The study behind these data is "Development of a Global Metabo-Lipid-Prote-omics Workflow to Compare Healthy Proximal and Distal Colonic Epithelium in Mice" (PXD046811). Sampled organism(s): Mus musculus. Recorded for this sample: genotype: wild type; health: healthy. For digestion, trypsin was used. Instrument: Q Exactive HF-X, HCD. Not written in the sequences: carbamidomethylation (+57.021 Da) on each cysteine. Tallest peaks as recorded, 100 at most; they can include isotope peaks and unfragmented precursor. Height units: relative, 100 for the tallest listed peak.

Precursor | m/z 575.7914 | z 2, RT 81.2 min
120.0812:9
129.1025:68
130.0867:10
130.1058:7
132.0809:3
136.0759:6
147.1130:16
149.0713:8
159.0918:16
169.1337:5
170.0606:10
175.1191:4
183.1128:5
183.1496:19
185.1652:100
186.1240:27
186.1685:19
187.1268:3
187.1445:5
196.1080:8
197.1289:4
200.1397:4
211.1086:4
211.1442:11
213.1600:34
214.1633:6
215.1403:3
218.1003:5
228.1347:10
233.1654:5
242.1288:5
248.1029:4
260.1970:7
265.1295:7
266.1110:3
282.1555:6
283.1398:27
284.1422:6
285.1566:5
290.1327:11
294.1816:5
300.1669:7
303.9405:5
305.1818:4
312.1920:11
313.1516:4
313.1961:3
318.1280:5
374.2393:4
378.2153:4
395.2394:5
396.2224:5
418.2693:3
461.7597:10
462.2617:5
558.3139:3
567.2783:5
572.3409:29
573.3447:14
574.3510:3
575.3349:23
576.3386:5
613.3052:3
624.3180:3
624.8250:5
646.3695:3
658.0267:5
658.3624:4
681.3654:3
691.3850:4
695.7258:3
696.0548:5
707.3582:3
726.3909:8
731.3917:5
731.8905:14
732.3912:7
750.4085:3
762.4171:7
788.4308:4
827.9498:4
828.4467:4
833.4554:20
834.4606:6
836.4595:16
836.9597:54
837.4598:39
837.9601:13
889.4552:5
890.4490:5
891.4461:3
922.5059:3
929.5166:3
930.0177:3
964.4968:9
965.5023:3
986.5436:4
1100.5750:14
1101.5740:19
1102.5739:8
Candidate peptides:
1. WMAACILASK 90%
Elemental formula: C51H83N13O13S2; Theoretical neutral mass: 1149.5675 Da; Share of listed intensity explained: 19%; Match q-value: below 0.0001; Measured neutral mass: 1149.568 Da
Peak labels:
129.1025  y1-H2O
130.0867  y1-NH3
130.1058  y1-H2O+i
147.1130  y1
159.0918  imm(W)
290.1327  a2
305.1818  y3
318.1280  b2
418.2693  y4
567.2783  p-NH3(2+)
691.3850  y6
762.4171  y7
833.4554  y8
834.4606  y8+i
964.4968  y9
965.5023  y9+i